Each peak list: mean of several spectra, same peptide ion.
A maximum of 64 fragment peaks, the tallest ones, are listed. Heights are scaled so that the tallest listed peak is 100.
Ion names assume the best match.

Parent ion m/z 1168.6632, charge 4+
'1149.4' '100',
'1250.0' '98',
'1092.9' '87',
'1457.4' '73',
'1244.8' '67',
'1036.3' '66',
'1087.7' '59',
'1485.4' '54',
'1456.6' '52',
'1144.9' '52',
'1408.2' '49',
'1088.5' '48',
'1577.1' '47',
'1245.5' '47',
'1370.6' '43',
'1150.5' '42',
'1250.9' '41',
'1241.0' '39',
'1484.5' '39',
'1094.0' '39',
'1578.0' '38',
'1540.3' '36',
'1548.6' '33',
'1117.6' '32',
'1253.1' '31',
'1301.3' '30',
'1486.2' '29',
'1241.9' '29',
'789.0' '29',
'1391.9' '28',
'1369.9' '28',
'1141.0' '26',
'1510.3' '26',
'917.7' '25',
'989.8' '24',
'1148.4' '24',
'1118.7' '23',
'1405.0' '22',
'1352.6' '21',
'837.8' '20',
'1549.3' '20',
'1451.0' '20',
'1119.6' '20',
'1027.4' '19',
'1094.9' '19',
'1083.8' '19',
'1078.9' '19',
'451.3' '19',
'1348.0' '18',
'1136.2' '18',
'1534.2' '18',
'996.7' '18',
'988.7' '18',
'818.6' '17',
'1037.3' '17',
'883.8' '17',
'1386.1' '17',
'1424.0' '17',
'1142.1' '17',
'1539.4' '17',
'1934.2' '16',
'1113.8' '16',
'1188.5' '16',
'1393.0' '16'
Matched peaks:
451.3	y1
789.0	y9 2+
818.6	b5
883.8	y2
917.7	b6
988.7	b7
989.8	y13 2+
996.7	y3
1036.3	b16 2+
1083.8	b17-H2O 2+
1087.7	y15 2+
1092.9	b17 2+
1117.6	b8
1118.7	b8 13C
1144.9	y16 2+
1149.4	b18 2+
1188.5	y17 2+
1244.8	y18 2+
1250.0	b20 2+
1301.3	y19 2+
1348.0	b22 2+
1369.9	y20 2+
1391.9	b10
1393.0	b10 13C
1405.0	b23 2+
1408.2	b34 3+
1539.4	b26-H2O 2+
1548.6	b26 2+
1577.1	y9
1578.0	y9 13C
1934.2	b15
Hits:
  [+304.2054]-TLVEAVAENC[+57.0215]PNAFIHIISNPVNSTVPIAAEVLK[+304.2054]K[+304.2054] | 0.99
Calculated mass: 4670.6238 Da
Matched intensity: 53%
Cleavages seen: 17 of 34
From protein: Malate dehydrogenase, chloroplastic (At3g47520, Q9SN86)
Protein's organism: Arabidopsis thaliana

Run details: The sample comes from Arabidopsis thaliana. The fragments were produced by CID. Fragment tolerance: 0.5 m/z.